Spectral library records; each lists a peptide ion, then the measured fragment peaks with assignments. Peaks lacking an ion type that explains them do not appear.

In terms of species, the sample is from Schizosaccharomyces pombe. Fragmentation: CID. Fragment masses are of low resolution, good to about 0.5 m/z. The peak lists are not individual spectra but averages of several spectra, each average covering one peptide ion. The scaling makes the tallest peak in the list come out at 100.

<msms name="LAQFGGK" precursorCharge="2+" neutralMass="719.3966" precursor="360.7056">
<ms2>
<ion mz="129.10" intensity="3" label="y1-H2O"/>
<ion mz="147.10" intensity="3" label="y1"/>
<ion mz="157.10" intensity="17" label="a2"/>
<ion mz="185.10" intensity="24" label="b2"/>
<ion mz="261.10" intensity="7" label="y3"/>
<ion mz="313.20" intensity="5" label="b3"/>
<ion mz="408.20" intensity="24" label="y4"/>
<ion mz="409.10" intensity="5" label="y4 iso1"/>
<ion mz="460.30" intensity="6" label="b4"/>
<ion mz="519.30" intensity="17" label="y5-NH3"/>
<ion mz="520.30" intensity="3" label="y5-NH3 iso1"/>
<ion mz="536.20" intensity="100" label="y5"/>
<ion mz="537.30" intensity="15" label="y5 iso1"/>
<ion mz="574.20" intensity="3" label="b6"/>
<ion mz="607.30" intensity="23" label="y6"/>
<ion mz="608.40" intensity="5" label="y6 iso1"/>
</ms2>
</msms>
Posterior probability: 0.98

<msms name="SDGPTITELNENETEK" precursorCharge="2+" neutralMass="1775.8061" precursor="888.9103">
<ms2>
<ion mz="377.30" intensity="5" label="y3"/>
<ion mz="440.20" intensity="2" label="b5-H2O"/>
<ion mz="506.30" intensity="2" label="y4"/>
<ion mz="553.30" intensity="15" label="b6-H2O or y9(2+)"/>
<ion mz="571.30" intensity="8" label="b6"/>
<ion mz="620.40" intensity="9" label="y5"/>
<ion mz="621.30" intensity="2" label="y5 iso1"/>
<ion mz="654.40" intensity="3" label="b7-H2O"/>
<ion mz="672.30" intensity="2" label="b7"/>
<ion mz="749.40" intensity="7" label="y6"/>
<ion mz="750.60" intensity="3" label="y6 iso1"/>
<ion mz="759.50" intensity="9" label="y13(2+)"/>
<ion mz="783.50" intensity="4" label="b8-H2O"/>
<ion mz="788.00" intensity="18" label="y14(2+)"/>
<ion mz="801.40" intensity="3" label="b8"/>
<ion mz="846.40" intensity="3" label="y7-NH3"/>
<ion mz="863.30" intensity="24" label="y7"/>
<ion mz="864.40" intensity="6" label="y7 iso1"/>
<ion mz="879.90" intensity="4" label="prec-H2O(2+)"/>
<ion mz="896.50" intensity="3" label="b9-H2O"/>
<ion mz="914.40" intensity="3" label="b9"/>
<ion mz="976.40" intensity="21" label="y8"/>
<ion mz="977.50" intensity="6" label="y8 iso1"/>
<ion mz="1010.50" intensity="2" label="b10-H2O"/>
<ion mz="1087.40" intensity="3" label="y9-H2O"/>
<ion mz="1088.60" intensity="2" label="y9-H2O iso1"/>
<ion mz="1105.40" intensity="19" label="y9"/>
<ion mz="1106.50" intensity="6" label="y9 iso1"/>
<ion mz="1139.50" intensity="2" label="b11-H2O"/>
<ion mz="1157.50" intensity="3" label="b11"/>
<ion mz="1188.50" intensity="4" label="y10-H2O"/>
<ion mz="1189.50" intensity="5" label="y10-NH3"/>
<ion mz="1206.50" intensity="100" label="y10"/>
<ion mz="1207.60" intensity="32" label="y10 iso1"/>
<ion mz="1319.60" intensity="7" label="y11"/>
<ion mz="1320.60" intensity="3" label="y11 iso1"/>
<ion mz="1400.60" intensity="3" label="b13"/>
<ion mz="1612.60" intensity="2" label="b15-H2O"/>
<ion mz="1630.60" intensity="2" label="b15"/>
</ms2>
</msms>
Posterior probability: 0.99